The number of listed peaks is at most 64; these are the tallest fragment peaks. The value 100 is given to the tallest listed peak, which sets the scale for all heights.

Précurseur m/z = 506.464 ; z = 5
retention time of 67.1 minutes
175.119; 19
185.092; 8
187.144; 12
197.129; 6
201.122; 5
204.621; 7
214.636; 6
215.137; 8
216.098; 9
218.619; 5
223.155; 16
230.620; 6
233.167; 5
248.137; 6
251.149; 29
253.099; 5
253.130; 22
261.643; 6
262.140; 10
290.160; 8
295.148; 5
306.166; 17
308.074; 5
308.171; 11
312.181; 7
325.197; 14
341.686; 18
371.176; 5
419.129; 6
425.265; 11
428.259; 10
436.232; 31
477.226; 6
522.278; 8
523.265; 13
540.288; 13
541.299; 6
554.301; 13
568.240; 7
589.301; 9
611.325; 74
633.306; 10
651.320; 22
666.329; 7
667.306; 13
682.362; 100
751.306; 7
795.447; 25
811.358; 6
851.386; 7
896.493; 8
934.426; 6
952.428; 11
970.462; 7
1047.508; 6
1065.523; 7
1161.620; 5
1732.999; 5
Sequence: HIGQSQITVDHDVTTTIAGEIHR, confident, 99%
Elemental formula: C107H174N34O37
Theoretical neutral mass: 2527.2779 Da
Explained intensity: 72%
Bond coverage: 15 of 22
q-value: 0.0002
Protein match: Vitellogenin (RvY_01073-1, A0A1D1UL42)
Location: 1002-1024
Species: Ramazzottius varieornatus
What each peak is: y1 175.119 | internal IT-CO 187.144 | internal IT-H2O 197.129 | internal TV 201.122 | y3-NH3 2+ 204.621 | internal IT 215.137 | internal QS 216.098 | b4 2+ 218.619 | a2 223.155 | b2 251.149 | b5-H2O 2+ 253.130 | b3-H2O 290.160 | y2-NH3 295.148 | y5 2+ 306.166 | b3 308.171 | y2 312.181 | y6 2+ 341.686 | y3 425.265 | b4 436.232 | b5 523.265 | b10 2+ 540.288 | y4 554.301 | y5 611.325 | b6-H2O 633.306 | b6 651.320 | b12 2+ 666.329 | y6 682.362 | y7 795.447 | y8 896.493

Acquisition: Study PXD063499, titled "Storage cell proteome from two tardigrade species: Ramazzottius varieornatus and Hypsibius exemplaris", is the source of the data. The study's record names Ramazzottius varieornatus and Hypsibius exemplaris. Conditions of this sample: material: storage cells; treatment: starved 48 h. Digestion of the proteins employed trypsin. Which instrument and fragmentation? Orbitrap Exploris 480 and HCD.